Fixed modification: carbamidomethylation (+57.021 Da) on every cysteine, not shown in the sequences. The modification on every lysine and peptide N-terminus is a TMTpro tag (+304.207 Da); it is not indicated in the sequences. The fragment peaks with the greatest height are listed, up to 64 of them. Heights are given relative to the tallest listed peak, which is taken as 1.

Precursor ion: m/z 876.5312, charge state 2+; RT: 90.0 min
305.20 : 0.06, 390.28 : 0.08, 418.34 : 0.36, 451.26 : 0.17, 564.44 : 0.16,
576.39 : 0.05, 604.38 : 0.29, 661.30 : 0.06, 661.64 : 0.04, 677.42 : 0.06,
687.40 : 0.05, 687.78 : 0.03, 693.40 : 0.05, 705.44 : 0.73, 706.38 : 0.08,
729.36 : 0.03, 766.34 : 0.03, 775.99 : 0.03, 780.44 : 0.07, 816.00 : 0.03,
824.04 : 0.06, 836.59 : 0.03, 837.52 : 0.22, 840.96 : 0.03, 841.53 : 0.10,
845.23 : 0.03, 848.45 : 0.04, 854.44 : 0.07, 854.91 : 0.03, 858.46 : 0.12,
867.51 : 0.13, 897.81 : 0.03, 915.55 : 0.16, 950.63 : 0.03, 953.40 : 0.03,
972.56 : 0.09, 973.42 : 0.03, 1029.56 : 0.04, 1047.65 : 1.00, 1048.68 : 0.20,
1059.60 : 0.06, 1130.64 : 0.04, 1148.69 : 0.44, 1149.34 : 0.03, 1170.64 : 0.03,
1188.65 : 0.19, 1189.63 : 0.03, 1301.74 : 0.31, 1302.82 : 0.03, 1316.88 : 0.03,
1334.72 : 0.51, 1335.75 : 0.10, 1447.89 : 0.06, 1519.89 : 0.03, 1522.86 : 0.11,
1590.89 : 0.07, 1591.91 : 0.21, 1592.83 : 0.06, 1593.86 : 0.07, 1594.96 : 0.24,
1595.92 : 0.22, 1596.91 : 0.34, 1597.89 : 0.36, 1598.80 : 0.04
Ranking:
- LWTPLGSEIK	confident
PTMs: only the fixed ones
Chemical formula: C70[13C]14H136N14[15N]4O21
Mass error: -0.0 ppm
Explained intensity: 68%
Measured neutral mass: 1751.048 Da
Order taken from the database: none
Marked peaks: 390.28 [a1] | 418.34 [b1] | 451.26 [y1] | 564.44 [y2] | 576.39 [a2] | 604.38 [b2] | 677.42 [a3] | 687.40 [b3-H2O] | 693.40 [y3] | 705.44 [b3] | 706.38 [b3 M+1] | 780.44 [y4] | 837.52 [y5] | 867.51 [p-H2O^2] | 915.55 [b5] | 950.63 [y6] | 972.56 [b6] | 973.42 [b6 M+1] | 1029.56 [y7-H2O] | 1047.65 [y7] | 1048.68 [y7 M+1] | 1059.60 [b7] | 1130.64 [y8-H2O] | 1148.69 [y8] | 1170.64 [b8-H2O] | 1188.65 [b8] | 1189.63 [b8 M+1] | 1301.74 [b9] | 1302.82 [b9 M+1] | 1316.88 [y9-H2O] | 1334.72 [y9] | 1335.75 [y9 M+1]

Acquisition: Taxon: Streptomyces formicae. Conditions of this sample: material: whole-cell biomass; medium: SFM agar; time: 5 days growth. Digestion enzyme: trypsin. Tandem mass spectra were obtained on Orbitrap Eclipse by means of CID fragmentation. Fragment masses are of low resolution, good to about 0.5 m/z.